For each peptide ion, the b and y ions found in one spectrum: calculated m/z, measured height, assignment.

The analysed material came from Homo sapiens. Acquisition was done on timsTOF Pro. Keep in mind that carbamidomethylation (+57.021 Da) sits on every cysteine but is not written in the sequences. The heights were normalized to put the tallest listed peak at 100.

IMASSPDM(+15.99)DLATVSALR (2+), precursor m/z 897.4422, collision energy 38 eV
  316.169   100 b(3)
  1207.599   88 y(11)
  587.286   57 b(6)
  490.233   55 b(5)
  245.132   53 b(2)
  446.272   53 y(4)
  1391.683   49 y(13)
  545.341   46 y(5)
  1092.572   45 y(10)
  646.388   39 y(6)
  830.509   32 y(8)
  1077.459   29 b(10)
  403.201   24 b(4)
  945.536   21 y(9)
  1148.496   21 b(11)
  1549.753   19 y(15)
  1348.612   17 b(13)
  717.425   17 y(7)
  1304.651   17 y(12)

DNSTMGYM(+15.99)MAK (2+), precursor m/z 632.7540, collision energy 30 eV
  847.351   100 y(7)
  716.311   85 y(6)
  948.399   66 y(8)
  230.077   55 b(2)
  317.109   41 b(3)
  418.157   33 b(4)
  659.289   33 y(5)
  606.219   30 b(6)
  496.226   27 y(4)
  349.190   25 y(3)
  1035.431   18 y(9)
  916.318   13 b(8)
  549.197   10 b(5)
  769.282   10 b(7)
  1118.395   7 b(10)
  1047.358   3 b(9)

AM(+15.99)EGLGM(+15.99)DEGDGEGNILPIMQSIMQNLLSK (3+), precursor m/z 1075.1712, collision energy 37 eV
  347.229   100 y(3)
  966.354   41 b(9)
  946.539   31 y(8)

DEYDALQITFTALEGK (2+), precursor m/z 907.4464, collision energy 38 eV
  707.288   100 b(6)
  765.414   86 y(7)
  866.462   84 y(8)
  835.347   62 b(7)
  523.167   56 b(4)
  594.204   56 b(5)
  408.140   45 b(3)
  1220.688   44 y(11)
  948.431   31 b(8)
  1107.604   19 y(10)

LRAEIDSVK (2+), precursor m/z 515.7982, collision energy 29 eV
  690.367   100 y(6)
  698.383   95 b(6)
  583.356   92 b(5)
  884.484   88 b(8)
  785.415   79 b(7)
  246.181   76 y(2)
  470.272   71 b(4)
  333.213   67 y(3)
  448.240   59 y(4)
  761.404   20 y(7)